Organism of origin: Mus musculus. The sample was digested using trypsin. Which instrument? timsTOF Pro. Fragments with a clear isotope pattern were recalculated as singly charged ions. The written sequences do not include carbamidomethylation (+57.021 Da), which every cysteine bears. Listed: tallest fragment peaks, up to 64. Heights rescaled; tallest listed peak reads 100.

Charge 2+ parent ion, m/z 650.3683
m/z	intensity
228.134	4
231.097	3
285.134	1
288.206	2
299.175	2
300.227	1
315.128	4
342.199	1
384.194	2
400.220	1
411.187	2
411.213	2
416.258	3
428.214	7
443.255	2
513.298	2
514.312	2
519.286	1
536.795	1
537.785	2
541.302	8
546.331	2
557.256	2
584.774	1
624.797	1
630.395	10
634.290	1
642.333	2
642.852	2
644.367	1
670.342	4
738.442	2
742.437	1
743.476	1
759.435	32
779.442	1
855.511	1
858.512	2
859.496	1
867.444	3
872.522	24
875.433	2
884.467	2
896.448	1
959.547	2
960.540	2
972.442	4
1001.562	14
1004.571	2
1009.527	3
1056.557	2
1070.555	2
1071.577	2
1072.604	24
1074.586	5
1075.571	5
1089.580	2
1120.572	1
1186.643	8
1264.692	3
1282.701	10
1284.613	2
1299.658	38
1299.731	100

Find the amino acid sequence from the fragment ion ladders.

Taking the precursor at m/z 650.3683 with its charge of 2+, we get a neutral mass of 1298.722 Da.

For the y series, read from the C-terminus and start from water plus a proton (19.018):
y2 288.206: +269.188 = a gap that could be L/I + R
y3 416.258: +128.052 = Q
y 630.395: +214.137 = a gap that could be L/I + T
y 759.435: +129.040 = E
y 872.522: +113.087 = L/I
y 1001.562: +129.040 = E
y 1072.604: +71.042 = A
y 1186.643: +114.039 = N
Going from the last y ion to the whole peptide (MH+): 113.09 = L/I

b ladder (N-terminus first), start = proton (1.007):
b2 228.134: +227.127 = a gap that could be A + R, or L/I + N, or Q + V
b3 299.175: +71.041 = A
b4 428.214: +129.039 = E
b5 541.302: +113.088 = L/I
b6 670.342: +129.040 = E
b 884.467: +214.125 = a gap that could be L/I + T
(MH+ - H2O) less the final b ion: 397.25 = an unassigned stretch

What the steps support is LNAELE{214.125}Q{269.188}; they leave the rest open. Any L could be I.

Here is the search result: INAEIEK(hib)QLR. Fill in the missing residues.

214.125 = K(hib) (calculated 214.132)
269.188 = LR (calculated 269.185)
Calculated mass 1298.719 Da; observed 1298.722 Da.

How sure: fairly high
Ion assignments: b2 228.134, y2 288.206, b3 299.175, int NAE 315.128, a4 400.220, b4-NH3 411.187, y3 416.258, b4 428.214, y8²⁺ 536.795, b5 541.302, y4 630.395, b6 670.342, y5 759.435, b7-NH3 867.444, y6 872.522, b7 884.467, y7 1001.562, y8 1072.604, y9 1186.643, p 1299.731